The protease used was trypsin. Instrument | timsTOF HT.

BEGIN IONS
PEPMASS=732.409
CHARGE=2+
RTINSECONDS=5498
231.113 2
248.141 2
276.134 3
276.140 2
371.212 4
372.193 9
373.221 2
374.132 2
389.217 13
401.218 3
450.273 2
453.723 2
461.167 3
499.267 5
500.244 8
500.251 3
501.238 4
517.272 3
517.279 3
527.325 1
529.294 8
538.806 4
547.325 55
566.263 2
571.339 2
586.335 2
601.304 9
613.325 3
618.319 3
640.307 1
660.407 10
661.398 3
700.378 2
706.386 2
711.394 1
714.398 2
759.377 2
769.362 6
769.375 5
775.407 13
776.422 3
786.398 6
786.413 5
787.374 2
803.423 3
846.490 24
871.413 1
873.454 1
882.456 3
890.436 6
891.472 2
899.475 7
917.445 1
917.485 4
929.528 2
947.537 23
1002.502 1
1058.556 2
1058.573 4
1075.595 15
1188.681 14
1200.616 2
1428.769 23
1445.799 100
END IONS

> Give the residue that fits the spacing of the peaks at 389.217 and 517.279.
For a gap of 128.062, the match is glutamine (Q), with residue mass 128.059.

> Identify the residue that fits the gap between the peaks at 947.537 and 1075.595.
Taking the difference yields 128.058, in agreement with glutamine (Q), residue mass 128.059.

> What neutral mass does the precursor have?
By the relation M = (m/z − 1.00728) × 2, M is 1462.803 Da.

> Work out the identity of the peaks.
y4: 450.273
y5 +P: 547.325
y6 +L: 660.407
y7 +W: 846.490
y8 +T: 947.537
y9 +Q: 1075.595
y10 +L: 1188.681
b2 +QF: 276.134
b3 +L: 389.217
b4 +Q: 517.279
b5 +T: 618.319
b7 +WL: 917.485
y8-18: 929.528
y9-17: 1058.573
y9-18^2: 529.294
y10-17^2: 586.335
b3-18: 371.212
b3-17: 372.193
b4-18: 499.267
b4-17: 500.251
b5-17: 601.304
b6-18: 786.398
b6-17: 787.374
b7-18: 899.475
b10-18: 1200.616
a2: 248.141
internal-TWL: 401.218

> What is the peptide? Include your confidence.
QFLQTWLPGFVK 99%

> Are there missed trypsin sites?
Zero.

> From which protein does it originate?
Capsid and scaffold protein (A0A6M4B771, Pseudomonas phage), residues 81 to 92.

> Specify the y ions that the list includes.
y4, y5, y6, y7, y8, y9 and y10.

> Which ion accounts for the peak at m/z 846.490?
The peak at m/z 846.490 is assigned to y7, which represents the last 7 residues (WLPGFVK), charge 1+.